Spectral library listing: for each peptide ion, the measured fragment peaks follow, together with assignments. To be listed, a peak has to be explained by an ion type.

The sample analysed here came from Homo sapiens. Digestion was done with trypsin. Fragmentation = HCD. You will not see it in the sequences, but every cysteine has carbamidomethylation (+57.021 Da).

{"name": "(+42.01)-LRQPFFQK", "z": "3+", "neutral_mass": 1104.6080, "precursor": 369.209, "msms": [[440.260, 100, "b3"], [120.080, 81, "imm(F)"], [128.107, 52, "a1"], [422.239, 46, "y3"], [258.144, 39, "y2-NH3"], [129.102, 34, "y1-H2O"], [147.112, 33, "y1"], [276.134, 28, "internal-FQ"], [312.203, 26, "b2"], [101.070, 25, "imm(Q)"], [569.304, 21, "y4"], [130.086, 20, "y1-NH3"], [257.161, 20, "y2-H2O"], [220.634, 18, "b3++"], [275.171, 15, "y2"], [412.268, 15, "a3"], [467.248, 13, "y7-NH3++"], [333.684, 12, "y5++"], [667.361, 11, "b5-NH3"], [217.133, 9, "internal-PF-CO"], [245.129, 9, "internal-PF"], [475.769, 8, "y7++"], [684.389, 8, "b5"], [666.366, 7, "y5"], [294.194, 6, "b2-H2O"], [831.441, 3, "b6"], [211.623, 3, "y3++"]]}
Match confidence: 0.99